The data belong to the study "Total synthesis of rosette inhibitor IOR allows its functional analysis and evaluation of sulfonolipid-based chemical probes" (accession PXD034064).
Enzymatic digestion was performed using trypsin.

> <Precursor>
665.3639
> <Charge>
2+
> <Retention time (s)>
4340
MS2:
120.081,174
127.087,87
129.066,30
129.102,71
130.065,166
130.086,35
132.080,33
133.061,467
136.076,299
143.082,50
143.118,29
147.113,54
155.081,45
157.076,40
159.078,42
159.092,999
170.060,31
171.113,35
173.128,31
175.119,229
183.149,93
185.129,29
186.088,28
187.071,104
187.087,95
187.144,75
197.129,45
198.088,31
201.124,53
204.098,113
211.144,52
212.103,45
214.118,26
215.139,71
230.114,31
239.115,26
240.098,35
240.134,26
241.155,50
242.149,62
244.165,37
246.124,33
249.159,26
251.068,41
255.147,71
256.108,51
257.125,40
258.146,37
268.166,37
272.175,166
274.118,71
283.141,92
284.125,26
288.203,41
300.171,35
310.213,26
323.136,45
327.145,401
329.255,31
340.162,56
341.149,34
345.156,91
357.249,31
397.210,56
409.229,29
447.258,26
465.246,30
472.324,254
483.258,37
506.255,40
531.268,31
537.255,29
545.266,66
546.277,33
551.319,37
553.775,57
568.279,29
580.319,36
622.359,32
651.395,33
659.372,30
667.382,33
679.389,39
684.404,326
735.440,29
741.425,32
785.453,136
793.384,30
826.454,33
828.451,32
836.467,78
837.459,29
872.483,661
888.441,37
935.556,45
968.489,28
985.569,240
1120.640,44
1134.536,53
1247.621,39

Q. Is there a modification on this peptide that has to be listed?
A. None to report.

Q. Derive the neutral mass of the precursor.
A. The calculation (m/z − 1.00728) × 2 returns 1328.713 Da.

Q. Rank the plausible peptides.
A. ASWLSTPDALIR
Estimated confidence: secure, 99%

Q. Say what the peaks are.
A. 159.078 = b2, 159.092 = imm W, 173.128 = internal LS-CO, 175.119 = y1, 185.129 = internal AL, 187.071 = internal DA, 201.124 = internal LS, 246.124 = internal SW-CO, 256.108 = internal SW-H2O, 272.175 = internal WL-CO, 274.118 = internal SW, 284.125 = internal PDA, 288.203 = y2, 300.171 = internal WL, 327.145 = b3-H2O, 345.156 = b3, 397.210 = internal PDAL, 472.324 = y4, 545.266 = b5, 667.382 = y6-NH3, 684.404 = y6, 785.453 = y7, 872.483 = y8, 985.569 = y9

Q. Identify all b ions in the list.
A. b2, b3 and b5.

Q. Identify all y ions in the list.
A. y1, y2, y4, y6, y7, y8 and y9.

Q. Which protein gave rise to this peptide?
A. L-fucose kinase (PTSG_11727, F2U0A4, Salpingoeca rosetta), residues 663 to 674.